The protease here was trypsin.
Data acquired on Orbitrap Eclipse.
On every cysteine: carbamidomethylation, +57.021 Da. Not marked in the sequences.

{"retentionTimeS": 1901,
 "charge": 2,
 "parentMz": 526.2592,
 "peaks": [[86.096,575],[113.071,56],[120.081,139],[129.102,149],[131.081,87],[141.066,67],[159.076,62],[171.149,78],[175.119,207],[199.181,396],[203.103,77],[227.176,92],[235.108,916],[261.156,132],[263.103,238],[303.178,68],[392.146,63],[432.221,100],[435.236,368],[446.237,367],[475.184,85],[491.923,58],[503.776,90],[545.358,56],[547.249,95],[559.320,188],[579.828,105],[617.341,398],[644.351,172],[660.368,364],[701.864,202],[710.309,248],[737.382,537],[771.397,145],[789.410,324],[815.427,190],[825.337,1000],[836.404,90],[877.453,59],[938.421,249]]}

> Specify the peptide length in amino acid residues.
Number of residues: 8.

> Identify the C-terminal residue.
Arginine, written R.

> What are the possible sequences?
* LLDYDEQR	99%

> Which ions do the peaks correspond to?
y6 825.337
immonium L/I 86.096
a2 199.181
y7 938.421
y5 710.309
y1 175.119
y3 432.221
y4 547.249
b2 227.176
y2 303.178

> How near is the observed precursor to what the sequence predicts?
Calculation gives m/z 526.2564, hence an error of +5.4 ppm.

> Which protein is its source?
rRNA pseudouridine synthase (TGME49_214210, A0A125YRK1), residues 196 to 203.